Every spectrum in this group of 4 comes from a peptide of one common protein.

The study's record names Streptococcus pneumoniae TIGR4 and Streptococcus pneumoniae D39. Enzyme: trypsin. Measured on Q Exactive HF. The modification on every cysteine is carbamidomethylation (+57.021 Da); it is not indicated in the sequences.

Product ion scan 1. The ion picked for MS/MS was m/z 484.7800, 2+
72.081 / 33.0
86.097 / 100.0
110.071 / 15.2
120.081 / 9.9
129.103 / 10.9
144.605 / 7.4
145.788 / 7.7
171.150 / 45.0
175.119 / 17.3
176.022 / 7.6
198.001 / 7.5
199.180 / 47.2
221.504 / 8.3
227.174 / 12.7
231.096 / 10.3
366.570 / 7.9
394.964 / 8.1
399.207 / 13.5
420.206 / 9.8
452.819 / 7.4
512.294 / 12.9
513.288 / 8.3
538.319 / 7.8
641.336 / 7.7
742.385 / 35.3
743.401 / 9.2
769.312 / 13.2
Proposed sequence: IITEIHSR [secure]
Fragment annotation:
86.097: immonium L/I
110.071: immonium H
175.119: y1
199.180: a2
227.174: b2
231.096: int(TE)
399.207: y3
512.294: y4
641.336: y5
742.385: y6

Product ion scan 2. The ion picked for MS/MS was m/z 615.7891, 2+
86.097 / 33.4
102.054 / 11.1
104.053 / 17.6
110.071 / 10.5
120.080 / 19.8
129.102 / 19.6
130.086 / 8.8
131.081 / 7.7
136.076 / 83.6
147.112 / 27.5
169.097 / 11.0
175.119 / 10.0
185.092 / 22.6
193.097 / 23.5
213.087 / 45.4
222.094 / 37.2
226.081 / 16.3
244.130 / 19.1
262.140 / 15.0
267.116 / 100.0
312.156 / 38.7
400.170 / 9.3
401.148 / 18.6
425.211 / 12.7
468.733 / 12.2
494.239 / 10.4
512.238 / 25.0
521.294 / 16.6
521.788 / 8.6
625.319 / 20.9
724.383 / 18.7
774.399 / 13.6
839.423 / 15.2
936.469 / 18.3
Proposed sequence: MYPDVLSYDK [secure]
Fragment annotation:
86.097: immonium L/I
104.053: immonium M
129.102: y1-18
130.086: y1-17
136.076: immonium Y
147.112: y1
185.092: int(PD-28)
213.087: int(PD)
244.130: y2-18
262.140: y2
267.116: a2
312.156: int(PDV)
425.211: y3
468.733: y8(2+)
512.238: y4
625.319: y5
724.383: y6
839.423: y7
936.469: y8

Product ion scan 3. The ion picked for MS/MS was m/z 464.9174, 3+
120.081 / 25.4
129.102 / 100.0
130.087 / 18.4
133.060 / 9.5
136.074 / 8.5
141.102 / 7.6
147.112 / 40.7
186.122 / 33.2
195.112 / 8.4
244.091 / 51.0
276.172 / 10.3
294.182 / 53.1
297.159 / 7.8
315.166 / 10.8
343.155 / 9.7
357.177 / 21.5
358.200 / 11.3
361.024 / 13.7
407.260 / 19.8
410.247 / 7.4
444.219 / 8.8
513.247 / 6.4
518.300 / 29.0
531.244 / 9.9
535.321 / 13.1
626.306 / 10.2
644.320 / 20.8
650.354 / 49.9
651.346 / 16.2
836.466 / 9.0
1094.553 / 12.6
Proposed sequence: LGKEESVDQLFK [secure]
Fragment annotation:
120.081: immonium F
129.102: y1-18
130.087: y1-17
141.102: b3-18(2+)
147.112: y1
186.122: int(GK)
244.091: int(DQ)
276.172: y2-18
294.182: y2
315.166: int(GKE)
357.177: int(DQL)
407.260: y3
410.247: b4-18
518.300: y4-17
535.321: y4
626.306: b6-18
644.320: b6
650.354: y5
836.466: y7
1094.553: y9

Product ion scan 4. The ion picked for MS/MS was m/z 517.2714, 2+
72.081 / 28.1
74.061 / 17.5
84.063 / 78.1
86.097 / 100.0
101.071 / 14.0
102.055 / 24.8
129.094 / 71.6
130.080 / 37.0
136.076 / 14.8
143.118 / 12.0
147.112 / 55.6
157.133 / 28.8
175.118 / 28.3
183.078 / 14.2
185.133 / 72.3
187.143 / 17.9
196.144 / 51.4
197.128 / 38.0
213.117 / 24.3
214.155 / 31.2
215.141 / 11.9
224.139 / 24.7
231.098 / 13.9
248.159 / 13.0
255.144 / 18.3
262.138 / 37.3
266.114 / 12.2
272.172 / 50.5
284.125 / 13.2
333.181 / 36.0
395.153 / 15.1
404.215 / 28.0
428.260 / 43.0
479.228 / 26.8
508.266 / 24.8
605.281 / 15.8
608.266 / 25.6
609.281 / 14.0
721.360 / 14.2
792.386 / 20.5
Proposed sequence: QLALECATK [secure]
Fragment annotation:
74.061: immonium T
86.097: immonium L/I
101.071: a1
102.055: immonium E
147.112: y1
214.155: a2
224.139: b2-18
248.159: y2
479.228: y4
508.266: p-18(2+)
608.266: y5
721.360: y6
792.386: y7

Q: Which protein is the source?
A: Anaerobic ribonucleoside-triphosphate reductase (nrdD, A0A0H2ZR20, Streptococcus pneumoniae).

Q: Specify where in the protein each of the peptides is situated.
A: IITEIHSR (60-67), QLALECATK (366-374), MYPDVLSYDK (376-385), LGKEESVDQLFK (485-496).

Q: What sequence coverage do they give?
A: Sequence coverage is 5% (39 of 735 residues).